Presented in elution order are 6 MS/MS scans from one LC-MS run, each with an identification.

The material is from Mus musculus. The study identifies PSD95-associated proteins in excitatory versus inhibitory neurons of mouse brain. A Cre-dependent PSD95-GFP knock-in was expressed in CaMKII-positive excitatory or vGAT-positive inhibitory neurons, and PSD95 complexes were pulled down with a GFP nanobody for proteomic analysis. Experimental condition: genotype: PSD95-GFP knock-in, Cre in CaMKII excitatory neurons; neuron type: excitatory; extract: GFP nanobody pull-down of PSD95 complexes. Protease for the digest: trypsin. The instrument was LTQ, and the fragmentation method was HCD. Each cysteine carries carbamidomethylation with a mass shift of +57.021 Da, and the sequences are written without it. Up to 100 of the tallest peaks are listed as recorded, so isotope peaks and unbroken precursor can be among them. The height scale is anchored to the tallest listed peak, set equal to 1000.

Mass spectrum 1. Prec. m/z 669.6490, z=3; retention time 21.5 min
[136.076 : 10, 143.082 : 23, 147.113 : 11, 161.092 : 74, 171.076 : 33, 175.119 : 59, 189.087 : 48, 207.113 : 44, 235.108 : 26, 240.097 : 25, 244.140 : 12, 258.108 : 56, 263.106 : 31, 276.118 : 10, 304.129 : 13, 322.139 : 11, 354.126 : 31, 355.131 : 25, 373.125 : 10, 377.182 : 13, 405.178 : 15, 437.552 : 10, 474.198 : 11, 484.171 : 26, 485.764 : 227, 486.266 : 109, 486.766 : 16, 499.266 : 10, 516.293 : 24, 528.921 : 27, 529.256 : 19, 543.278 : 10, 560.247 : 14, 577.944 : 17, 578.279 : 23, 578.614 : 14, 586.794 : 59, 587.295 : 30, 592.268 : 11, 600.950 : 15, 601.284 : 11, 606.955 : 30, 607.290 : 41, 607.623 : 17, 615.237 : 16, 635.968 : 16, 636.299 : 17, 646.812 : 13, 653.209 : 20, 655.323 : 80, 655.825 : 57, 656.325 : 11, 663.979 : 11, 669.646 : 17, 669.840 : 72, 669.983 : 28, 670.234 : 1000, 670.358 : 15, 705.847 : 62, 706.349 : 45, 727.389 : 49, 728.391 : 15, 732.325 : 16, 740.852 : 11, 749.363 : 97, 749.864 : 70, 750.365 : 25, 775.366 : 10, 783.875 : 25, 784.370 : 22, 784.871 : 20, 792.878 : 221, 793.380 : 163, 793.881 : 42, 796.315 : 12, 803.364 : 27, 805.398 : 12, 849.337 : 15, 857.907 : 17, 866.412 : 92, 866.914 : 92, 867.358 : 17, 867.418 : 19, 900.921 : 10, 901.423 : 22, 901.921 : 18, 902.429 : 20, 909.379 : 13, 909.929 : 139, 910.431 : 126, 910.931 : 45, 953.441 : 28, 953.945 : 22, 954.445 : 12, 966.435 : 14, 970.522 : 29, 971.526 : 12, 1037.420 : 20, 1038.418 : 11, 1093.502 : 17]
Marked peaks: 485.76 is y8++, 792.88 is y14++, 793.38 is y14++ isotope, 909.93 is y16++, 910.43 is y16++ isotope, 486.27 is y8++ isotope, 749.36 is y13++, 866.41 is y15++, 866.91 is y15++ isotope, 655.32 is y11++, 161.09 is a2, 749.86 is y13++ isotope, 705.85 is y12++, 586.79 is y10++, 175.12 is y1, 655.83 is y11++ isotope, 258.11 is b3-H2O, 727.39 is y6, 189.09 is b2, 706.35 is y12++ isotope, 910.93 is y16++ 2nd isotope, 207.11 is int(SF-CO), 793.88 is y14++ 2nd isotope, 607.29 is y16+++ isotope, 171.08 is b2-H2O, 587.30 is y10++ isotope, 606.96 is y16+++, 970.52 is y8, 669.98 is p+++ isotope, 953.44 is y17++, 235.11 is int(SF), 783.88 is y14-H2O++, 750.37 is y13++ 2nd isotope, 516.29 is y4, 578.28 is y10-NH3++, 953.95 is y17++ isotope, 784.37 is y14-H2O++ isotope, 901.42 is y16-NH3++, 784.87 is y14-H2O++ 2nd isotope, 902.43 is y16-NH3++ 2nd isotope, 1037.42 is b10, 867.42 is y15++ 2nd isotope, 901.92 is y16-NH3++ isotope, 607.62 is y16+++ 2nd isotope, 857.91 is y15-NH3++, 669.65 is p+++, 636.30 is y17+++ isotope, 577.94 is y15+++, 635.97 is y17+++, 486.77 is y8++ 2nd isotope, 728.39 is y6 isotope, 405.18 is b4-H2O, 304.13 is int(SSF-H2O), 646.81 is y11-NH3++, 244.14 is int(SR), 971.53 is y8 isotope, 954.45 is y17++ 2nd isotope, 656.33 is y11++ 2nd isotope, 740.85 is y13-NH3++, 663.98 is p-NH3+++, 322.14 is int(SSF), 1038.42 is b10 isotope, 276.12 is b3, 900.92 is y16-H2O++, 543.28 is y9++, 499.27 is y4-NH3
Candidates: {"TSSFSSTHSDSRPNPPFR": 0.99}
Modified residues: none | Formula: C85H127N27O30 | Bond coverage: 13 of 17

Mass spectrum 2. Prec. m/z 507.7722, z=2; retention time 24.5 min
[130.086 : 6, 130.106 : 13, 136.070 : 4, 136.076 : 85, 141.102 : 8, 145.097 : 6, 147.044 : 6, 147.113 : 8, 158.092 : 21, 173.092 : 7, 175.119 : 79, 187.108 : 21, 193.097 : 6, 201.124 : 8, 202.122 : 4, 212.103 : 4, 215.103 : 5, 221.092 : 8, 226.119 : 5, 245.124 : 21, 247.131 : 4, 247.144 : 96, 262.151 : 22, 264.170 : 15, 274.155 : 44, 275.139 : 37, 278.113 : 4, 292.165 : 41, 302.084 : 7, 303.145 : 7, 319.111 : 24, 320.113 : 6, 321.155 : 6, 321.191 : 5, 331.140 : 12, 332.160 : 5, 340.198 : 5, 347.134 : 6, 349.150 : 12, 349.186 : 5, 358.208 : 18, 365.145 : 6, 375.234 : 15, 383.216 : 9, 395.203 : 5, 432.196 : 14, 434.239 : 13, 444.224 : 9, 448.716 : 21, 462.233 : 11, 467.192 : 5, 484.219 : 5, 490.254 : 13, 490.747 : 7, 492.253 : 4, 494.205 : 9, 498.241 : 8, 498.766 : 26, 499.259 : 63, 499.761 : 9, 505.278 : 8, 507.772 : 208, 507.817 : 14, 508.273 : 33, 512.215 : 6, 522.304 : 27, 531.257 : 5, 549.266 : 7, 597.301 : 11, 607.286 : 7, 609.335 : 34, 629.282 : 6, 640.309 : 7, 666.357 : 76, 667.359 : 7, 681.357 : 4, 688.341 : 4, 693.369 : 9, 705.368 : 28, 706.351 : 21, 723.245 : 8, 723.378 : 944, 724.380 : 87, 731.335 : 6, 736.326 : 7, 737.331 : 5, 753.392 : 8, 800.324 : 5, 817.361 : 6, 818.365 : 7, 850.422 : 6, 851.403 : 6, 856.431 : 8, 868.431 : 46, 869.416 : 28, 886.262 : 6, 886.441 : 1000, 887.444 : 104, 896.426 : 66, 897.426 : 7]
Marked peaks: 886.44 is y8, 723.38 is y7, 507.77 is p++, 887.44 is y8 isotope, 724.38 is y7 isotope, 136.08 is imm. Y, 175.12 is y1, 666.36 is y6, 499.26 is p-NH3++, 868.43 is y8-H2O, 274.16 is b2-H2O, 292.17 is b2, 275.14 is b2-NH3, 609.34 is y5, 508.27 is p++ isotope, 705.37 is y7-H2O, 869.42 is y8-NH3, 522.30 is y4, 498.77 is p-H2O++, 262.15 is y2, 706.35 is y7-NH3, 158.09 is y1-NH3, 245.12 is y2-NH3, 358.21 is y3-NH3, 375.23 is y3, 264.17 is a2, 349.15 is int(GGSF), 499.76 is p-NH3++ isotope, 505.28 is y4-NH3, 201.12 is int(LS), 221.09 is int(YG), 753.39 is b7, 667.36 is y6 isotope, 640.31 is b6, 365.15 is int(YGGS), 193.10 is int(YG-CO), 321.19 is a3, 332.16 is b3-NH3, 349.19 is b3, 278.11 is int(YGG)
Candidates: {"KYGGSFLSR": 0.99}
Modified residues: none | Formula: C46H71N13O13 | Bond coverage: 8 of 8

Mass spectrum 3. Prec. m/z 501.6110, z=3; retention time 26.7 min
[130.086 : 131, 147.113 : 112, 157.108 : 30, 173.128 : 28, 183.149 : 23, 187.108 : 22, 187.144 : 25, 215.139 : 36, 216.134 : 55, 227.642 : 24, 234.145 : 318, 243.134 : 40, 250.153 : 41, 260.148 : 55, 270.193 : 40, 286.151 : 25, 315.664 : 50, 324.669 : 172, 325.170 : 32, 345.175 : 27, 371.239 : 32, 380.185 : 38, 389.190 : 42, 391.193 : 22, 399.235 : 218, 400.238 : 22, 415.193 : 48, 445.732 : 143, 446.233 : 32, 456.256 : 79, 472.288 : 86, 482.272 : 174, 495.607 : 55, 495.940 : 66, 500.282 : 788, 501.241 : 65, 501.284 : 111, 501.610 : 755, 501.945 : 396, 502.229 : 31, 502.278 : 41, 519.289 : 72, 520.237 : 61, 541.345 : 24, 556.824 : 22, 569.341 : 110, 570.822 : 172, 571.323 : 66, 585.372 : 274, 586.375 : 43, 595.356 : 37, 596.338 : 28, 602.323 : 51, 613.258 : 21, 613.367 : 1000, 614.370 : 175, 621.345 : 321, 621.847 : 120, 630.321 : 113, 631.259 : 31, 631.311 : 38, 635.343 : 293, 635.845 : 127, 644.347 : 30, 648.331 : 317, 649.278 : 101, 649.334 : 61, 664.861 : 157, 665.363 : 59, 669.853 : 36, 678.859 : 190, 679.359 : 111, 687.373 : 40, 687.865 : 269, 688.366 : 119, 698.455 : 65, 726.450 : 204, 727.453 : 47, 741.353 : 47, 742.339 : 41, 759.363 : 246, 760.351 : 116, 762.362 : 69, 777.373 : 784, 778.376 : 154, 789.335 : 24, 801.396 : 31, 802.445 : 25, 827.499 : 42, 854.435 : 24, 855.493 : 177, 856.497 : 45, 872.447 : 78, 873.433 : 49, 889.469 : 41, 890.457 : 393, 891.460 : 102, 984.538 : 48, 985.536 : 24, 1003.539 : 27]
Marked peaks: 613.37 is b5, 777.37 is y6, 501.61 is p+++, 501.95 is p+++ isotope, 890.46 is y7, 234.15 is y2, 648.33 is y5, 635.34 is b10++, 585.37 is a5, 759.36 is y6-H2O, 399.24 is b3, 726.45 is b6, 678.86 is b11++, 855.49 is b7, 614.37 is b5 isotope, 482.27 is b4-H2O, 570.82 is b9++, 324.67 is y5++, 664.86 is y11-H2O++, 778.38 is y6 isotope, 445.73 is y7++, 130.09 is y1-NH3, 635.85 is b10++ isotope, 760.35 is y6-NH3, 630.32 is y5-H2O, 147.11 is y1, 679.36 is b11++ isotope, 891.46 is y7 isotope, 872.45 is y7-H2O, 519.29 is y4, 571.32 is b9++ isotope, 495.94 is p-NH3+++, 698.46 is a6, 649.33 is y5 isotope, 665.36 is y11-H2O++ isotope, 495.61 is p-H2O+++, 216.13 is y2-H2O, 260.15 is y4++, 315.66 is y5-H2O++, 873.43 is y7-NH3, 415.19 is int(EER), 984.54 is b8, 727.45 is b6 isotope, 856.50 is b7 isotope, 586.38 is a5 isotope, 389.19 is y6++, 827.50 is a7, 502.28 is p+++ 2nd isotope, 270.19 is b2, 243.13 is int(LE), 380.19 is y6-H2O++, 595.36 is b5-H2O, 669.85 is b11-H2O++, 215.14 is int(TL), 371.24 is a3, 325.17 is y5++ isotope, 446.23 is y7++ isotope, 502.23 is int(ERES), 596.34 is b5-NH3, 345.18 is y3-H2O, 1003.54 is y8, 286.15 is int(ER), 187.14 is int(TL-CO), 985.54 is b8 isotope, 400.24 is b3 isotope
Candidates: {"RLETLLEERESK": 0.99}
Modified residues: none | Formula: C63H111N19O23 | Bond coverage: 10 of 11

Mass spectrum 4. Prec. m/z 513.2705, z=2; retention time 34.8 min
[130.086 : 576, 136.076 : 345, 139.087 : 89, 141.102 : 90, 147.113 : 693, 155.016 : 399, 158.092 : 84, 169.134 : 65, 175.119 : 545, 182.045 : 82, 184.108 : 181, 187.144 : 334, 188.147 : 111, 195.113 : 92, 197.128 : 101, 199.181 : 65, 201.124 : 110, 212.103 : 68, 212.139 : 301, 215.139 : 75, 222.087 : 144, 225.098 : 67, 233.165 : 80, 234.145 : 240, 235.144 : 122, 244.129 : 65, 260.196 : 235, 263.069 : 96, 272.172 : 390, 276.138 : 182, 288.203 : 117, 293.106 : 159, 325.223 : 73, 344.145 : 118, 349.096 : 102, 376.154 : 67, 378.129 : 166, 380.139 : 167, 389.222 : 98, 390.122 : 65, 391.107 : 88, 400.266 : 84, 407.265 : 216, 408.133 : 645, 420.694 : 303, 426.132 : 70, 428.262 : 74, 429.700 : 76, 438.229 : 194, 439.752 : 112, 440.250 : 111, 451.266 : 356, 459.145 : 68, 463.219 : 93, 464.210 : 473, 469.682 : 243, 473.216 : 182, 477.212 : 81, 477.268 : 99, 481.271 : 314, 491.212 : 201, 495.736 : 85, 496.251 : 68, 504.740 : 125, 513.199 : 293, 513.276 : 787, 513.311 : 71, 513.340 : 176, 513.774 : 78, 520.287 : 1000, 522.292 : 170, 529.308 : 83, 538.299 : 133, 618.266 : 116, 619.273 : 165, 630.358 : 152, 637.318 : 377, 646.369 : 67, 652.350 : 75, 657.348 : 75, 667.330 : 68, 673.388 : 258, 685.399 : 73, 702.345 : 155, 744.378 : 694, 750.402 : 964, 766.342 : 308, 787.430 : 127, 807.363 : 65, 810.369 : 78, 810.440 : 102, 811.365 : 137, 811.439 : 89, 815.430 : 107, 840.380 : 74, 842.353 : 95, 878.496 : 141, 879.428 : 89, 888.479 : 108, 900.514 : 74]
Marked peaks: 750.40 is y6, 147.11 is y1, 130.09 is y1-NH3, 637.32 is y5, 481.27 is p-CH4SO++, 766.34 is b6, 212.14 is b2-CH4SO, 260.20 is y2, 407.27 is y3, 491.21 is int(LDDF), 276.14 is b2, 522.29 is y4, 378.13 is int(DDF), 619.27 is b5, 702.35 is b6-CH4SO, 878.50 is y7, 344.15 is int(LDD), 439.75 is y7++, 440.25 is b4-CH4SO, 815.43 is b7-CH4SO, 389.22 is b3, 879.43 is b7, 325.22 is b3-CH4SO
Candidates: {"M[Oxidation]KLDDFIK": 0.99}
Modified residues: oxidation on M1 | Formula: C46H76N10O14S | Bond coverage: 7 of 7

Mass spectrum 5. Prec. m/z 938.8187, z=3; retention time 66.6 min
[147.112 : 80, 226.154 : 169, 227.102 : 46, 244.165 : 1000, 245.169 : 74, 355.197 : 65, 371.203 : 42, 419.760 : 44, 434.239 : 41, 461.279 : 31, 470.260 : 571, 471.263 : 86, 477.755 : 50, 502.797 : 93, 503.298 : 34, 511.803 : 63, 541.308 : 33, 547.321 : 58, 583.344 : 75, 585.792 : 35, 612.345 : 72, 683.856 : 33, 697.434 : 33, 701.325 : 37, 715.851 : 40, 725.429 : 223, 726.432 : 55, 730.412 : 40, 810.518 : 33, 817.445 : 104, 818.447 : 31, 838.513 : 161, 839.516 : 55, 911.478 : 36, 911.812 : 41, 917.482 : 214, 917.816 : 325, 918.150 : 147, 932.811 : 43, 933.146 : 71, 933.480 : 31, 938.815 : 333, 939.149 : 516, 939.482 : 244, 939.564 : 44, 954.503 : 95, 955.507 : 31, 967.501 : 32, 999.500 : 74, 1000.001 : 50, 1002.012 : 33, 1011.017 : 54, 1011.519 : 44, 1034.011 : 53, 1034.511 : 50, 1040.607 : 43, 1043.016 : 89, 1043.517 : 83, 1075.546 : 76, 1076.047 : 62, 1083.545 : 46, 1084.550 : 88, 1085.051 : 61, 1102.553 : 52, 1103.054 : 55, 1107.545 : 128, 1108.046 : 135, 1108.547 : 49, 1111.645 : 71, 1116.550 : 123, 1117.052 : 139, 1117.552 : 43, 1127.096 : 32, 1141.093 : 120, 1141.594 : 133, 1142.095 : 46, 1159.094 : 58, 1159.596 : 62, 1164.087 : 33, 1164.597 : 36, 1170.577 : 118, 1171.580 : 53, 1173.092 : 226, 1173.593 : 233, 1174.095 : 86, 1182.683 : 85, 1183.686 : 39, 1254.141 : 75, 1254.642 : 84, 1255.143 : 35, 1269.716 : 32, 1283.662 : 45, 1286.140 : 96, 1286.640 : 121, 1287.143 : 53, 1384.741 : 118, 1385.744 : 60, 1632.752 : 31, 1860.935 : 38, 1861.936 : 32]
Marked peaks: 244.17 is y2, 470.26 is y4, 939.15 is p+++ isotope, 938.82 is p+++, 917.82 is p-CH4SO+++ isotope, 939.48 is p+++ 2nd isotope, 1173.59 is b22++ isotope, 1173.09 is b22++, 725.43 is b7, 917.48 is p-CH4SO+++, 226.15 is y2-H2O, 838.51 is b8, 918.15 is p-CH4SO+++ 2nd isotope, 1117.05 is b21++ isotope, 1108.05 is b21-H2O++ isotope, 1107.55 is b21-H2O++, 1116.55 is b21++, 1286.64 is b24++ isotope, 1170.58 is y10, 1384.74 is b14, 817.45 is y7, 1286.14 is b24++, 954.50 is y8, 1043.02 is b20++, 471.26 is y4 isotope, 1174.10 is b22++ 2nd isotope, 1182.68 is b12, 1043.52 is b20++ isotope, 147.11 is y1, 583.34 is y5, 245.17 is y2 isotope, 999.50 is b19++, 612.35 is b6, 1111.65 is b11, 933.15 is p-H2O+++ isotope, 355.20 is y3-H2O, 511.80 is b10-H2O++, 1385.74 is b14 isotope, 547.32 is b11-H2O++, 726.43 is b7 isotope, 839.52 is b8 isotope, 1287.14 is b24++ 2nd isotope, 1171.58 is y10 isotope, 1034.01 is b20-H2O++, 1000.00 is b19++ isotope, 477.76 is y8++, 1034.51 is b20-H2O++ isotope, 1108.55 is b21-H2O++ 2nd isotope, 1083.55 is y9, 227.10 is int(PE), 1283.66 is y11, 419.76 is b8++, 932.81 is p-H2O+++, 1040.61 is b10, 1117.55 is b21++ 2nd isotope, 371.20 is b3, 715.85 is y12++, 730.41 is y6, 1183.69 is b12 isotope, 1860.94 is b18, 1164.60 is b22-H2O++ isotope, 585.79 is y10++, 541.31 is b5, 697.43 is a7, 1164.09 is b22-H2O++, 810.52 is a8, 683.86 is y12-CH4SO++, 1269.72 is b13, 1861.94 is b18 isotope, 955.51 is y8 isotope, 1632.75 is y14, 461.28 is b9-H2O++, 818.45 is y7 isotope, 933.48 is p-H2O+++ 2nd isotope
Candidates: {"VRDGIAIITTAASDM[Oxidation]LSEHSFIPEPK": 0.99}
Modified residues: oxidation on M15 | Formula: C123H200N32O41S | Bond coverage: 20 of 25

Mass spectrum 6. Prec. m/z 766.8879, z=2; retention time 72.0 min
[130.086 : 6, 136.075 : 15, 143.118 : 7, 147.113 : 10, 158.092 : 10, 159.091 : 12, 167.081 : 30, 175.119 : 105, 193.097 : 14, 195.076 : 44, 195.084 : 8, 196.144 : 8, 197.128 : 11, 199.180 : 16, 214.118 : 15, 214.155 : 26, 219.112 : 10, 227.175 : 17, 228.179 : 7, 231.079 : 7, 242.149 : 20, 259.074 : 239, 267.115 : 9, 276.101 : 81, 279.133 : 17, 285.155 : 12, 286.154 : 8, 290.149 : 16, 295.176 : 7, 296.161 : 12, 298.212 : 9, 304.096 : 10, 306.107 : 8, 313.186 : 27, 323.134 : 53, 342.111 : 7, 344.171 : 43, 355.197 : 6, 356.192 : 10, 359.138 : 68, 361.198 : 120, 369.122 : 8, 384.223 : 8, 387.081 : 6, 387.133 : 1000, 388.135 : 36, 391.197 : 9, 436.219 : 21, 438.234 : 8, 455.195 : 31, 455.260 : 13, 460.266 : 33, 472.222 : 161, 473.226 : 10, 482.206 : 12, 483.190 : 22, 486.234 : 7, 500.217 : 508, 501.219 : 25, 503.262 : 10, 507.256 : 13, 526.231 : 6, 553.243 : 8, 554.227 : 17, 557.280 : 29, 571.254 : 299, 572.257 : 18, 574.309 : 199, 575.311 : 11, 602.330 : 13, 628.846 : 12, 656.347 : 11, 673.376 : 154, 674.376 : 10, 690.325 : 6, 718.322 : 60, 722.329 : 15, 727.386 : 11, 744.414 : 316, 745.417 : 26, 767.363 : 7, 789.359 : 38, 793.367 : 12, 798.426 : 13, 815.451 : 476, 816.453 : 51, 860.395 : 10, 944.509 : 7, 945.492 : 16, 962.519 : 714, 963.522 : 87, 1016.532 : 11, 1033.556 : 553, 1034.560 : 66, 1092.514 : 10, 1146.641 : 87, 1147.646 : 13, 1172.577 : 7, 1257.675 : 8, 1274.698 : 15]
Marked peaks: 387.13 is b3, 962.52 is y8, 1033.56 is y9, 500.22 is b4, 815.45 is y7, 744.41 is y6, 571.25 is b5, 259.07 is b2, 574.31 is y4, 472.22 is a4, 673.38 is y5, 361.20 is y2, 175.12 is y1, 1146.64 is y10, 963.52 is y8 isotope, 276.10 is int(M[Oxidation]Q), 359.14 is a3, 1034.56 is y9 isotope, 718.32 is b6, 323.13 is b3-CH4SO, 816.45 is y7 isotope, 195.08 is b2-CH4SO, 344.17 is y2-NH3, 789.36 is b7, 388.14 is b3 isotope, 460.27 is y3, 557.28 is y4-NH3, 313.19 is int(QLA), 214.16 is int(QL-CO), 745.42 is y6 isotope, 501.22 is b4 isotope, 483.19 is b4-NH3, 436.22 is b4-CH4SO, 242.15 is int(QL), 572.26 is b5 isotope, 554.23 is b5-NH3, 945.49 is y8-NH3, 290.15 is int(AFA), 214.12 is int(VN), 1274.70 is y11, 1147.65 is y10 isotope, 798.43 is y7-NH3, 507.26 is b5-CH4SO, 159.09 is imm. W, 482.21 is b4-H2O, 285.16 is int(AVN), 727.39 is y6-NH3, 575.31 is y4 isotope, 1016.53 is y9-NH3, 656.35 is y5-NH3, 674.38 is y5 isotope, 356.19 is int(AAVN), 860.40 is b8, 473.23 is a4 isotope, 158.09 is y1-NH3, 219.11 is int(AF), 384.22 is int(AVNV), 553.24 is b5-H2O, 1257.68 is y11-NH3, 369.12 is b3-H2O, 286.15 is int(VW), 231.08 is a2, 1172.58 is b11, 690.33 is a6
Candidates: {"[Gln->pyro-Glu]-QM[Oxidation]QLAFAAVNVWR": 0.99}
Modified residues: cyclisation to pyroglutamate on the N-terminus and oxidation on M2 | Formula: C70H105N19O18S | Bond coverage: 11 of 12